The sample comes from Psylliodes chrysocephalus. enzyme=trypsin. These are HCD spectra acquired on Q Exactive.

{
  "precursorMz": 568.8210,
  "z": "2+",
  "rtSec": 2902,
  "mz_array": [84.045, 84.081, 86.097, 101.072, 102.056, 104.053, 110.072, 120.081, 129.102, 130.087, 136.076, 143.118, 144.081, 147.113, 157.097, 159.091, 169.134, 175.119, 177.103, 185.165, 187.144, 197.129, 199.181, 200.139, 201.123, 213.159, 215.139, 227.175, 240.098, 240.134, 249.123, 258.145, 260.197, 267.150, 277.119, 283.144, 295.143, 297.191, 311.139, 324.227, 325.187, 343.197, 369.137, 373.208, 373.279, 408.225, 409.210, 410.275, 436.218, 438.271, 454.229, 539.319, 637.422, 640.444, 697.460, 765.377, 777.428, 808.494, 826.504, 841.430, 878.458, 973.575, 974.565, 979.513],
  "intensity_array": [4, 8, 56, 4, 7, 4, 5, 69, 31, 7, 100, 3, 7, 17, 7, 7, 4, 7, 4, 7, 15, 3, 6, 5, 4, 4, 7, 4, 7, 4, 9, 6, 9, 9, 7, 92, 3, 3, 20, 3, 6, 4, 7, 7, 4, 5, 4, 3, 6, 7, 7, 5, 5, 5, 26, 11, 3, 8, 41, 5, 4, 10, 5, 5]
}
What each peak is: 147.113 = y(1) +K, 260.197 = y(2) +I, 373.279 = y(3) +I, 640.444 = y(6) +GPL, 697.460 = y(7) +G, 826.504 = y(8) +E, 973.575 = y(9) +F, 311.139 = b(2) +YF, 129.102 = y(1)-H2O, 130.087 = y(1)-NH3, 808.494 = y(8)-H2O, 283.144 = a(2), 199.181 = int(LI-CO), 227.175 = int(LI), 249.123 = int(FE-CO), 277.119 = int(FE), 324.227 = int(PLI), 325.187 = int(GGPL), 84.045 = imm. E-H2O, 84.081 = imm. K-NH3, 86.097 = imm. L/I, 102.056 = imm. E, 120.081 = imm. F, 136.076 = imm. Y
Candidate sequences: {"YFEGGPLIIK": "near certain, 99%"}
Modifications: none
Chemical formula: C56H85N11O14
Precursor mass error: -0.3 ppm
Backbone bonds with an ion: 7 of 9
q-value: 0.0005
Order taken from the database: G5-L7
Probably co-isolated: GVTIDLQFDK, charge 2, m/z 568.30; its peaks: 157.097 = b(2), 258.145 = b(3), 409.210 = y(3), 765.377 = y(6), 878.458 = y(7), 979.513 = y(8)